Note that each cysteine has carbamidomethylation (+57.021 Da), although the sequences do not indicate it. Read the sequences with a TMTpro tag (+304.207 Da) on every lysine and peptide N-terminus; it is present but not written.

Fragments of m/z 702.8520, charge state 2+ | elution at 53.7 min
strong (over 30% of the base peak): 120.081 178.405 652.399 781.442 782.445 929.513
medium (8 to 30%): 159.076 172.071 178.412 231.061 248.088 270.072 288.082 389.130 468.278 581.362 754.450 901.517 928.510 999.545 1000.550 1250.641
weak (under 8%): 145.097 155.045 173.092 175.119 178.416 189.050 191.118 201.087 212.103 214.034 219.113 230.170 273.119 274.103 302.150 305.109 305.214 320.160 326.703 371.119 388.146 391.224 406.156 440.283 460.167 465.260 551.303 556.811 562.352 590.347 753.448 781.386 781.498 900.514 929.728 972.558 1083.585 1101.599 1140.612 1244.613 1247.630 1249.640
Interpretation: YLAEFATGND
Posterior probability: 99%
PTMs: only the fixed ones
Formula: C57[13C]7H94N12[15N]2O21
Monoisotopic mass: 1403.6894 Da
Precursor error: +0.1 ppm
Share of listed intensity explained: 52%
Backbone bonds with an ion: 8 of 9
Source protein: 14-3-3 protein epsilon (YWHAE, P62258)
Stretches of unproven order: N9-D10
Peak labels: 248.088 y2+, 305.109 y3+, 406.156 y4+, 468.278 b1+, 581.362 b2+, 652.399 b3+, 781.442 b4+, 928.510 b5+, 999.545 b6+, 231.061 y2-NH3+, 288.082 y3-NH3+, 388.146 y4-H2O+, 389.130 y4-NH3+, 460.167 y5-NH3+, 440.283 a1+, 753.448 a4+, 900.514 a5+, 145.097 int(AT-CO), 159.076 int(TG), 172.071 int(GN), 173.092 int(AT), 191.118 int(FA-CO), 201.087 int(AE), 219.113 int(FA), 273.119 int(TGN), 302.150 int(FAT-H2O), 320.160 int(FAT), 120.081 immonium F, 305.214 cleaved tag

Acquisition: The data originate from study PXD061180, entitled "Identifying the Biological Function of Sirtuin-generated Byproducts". Sample from Homo sapiens. Recorded for this sample: strain: HCT116; material: cell lysate; extract: soluble fraction after 48-58 °C heat gradient; multiplexed treatments: water control, O-acetyl-ADP-ribose, ADP-ribose, nicotinamide, NAD, AMP (1 mM each). Cleaved with trypsin. Fragment spectra were generated by HCD and measured on Orbitrap Fusion Lumos.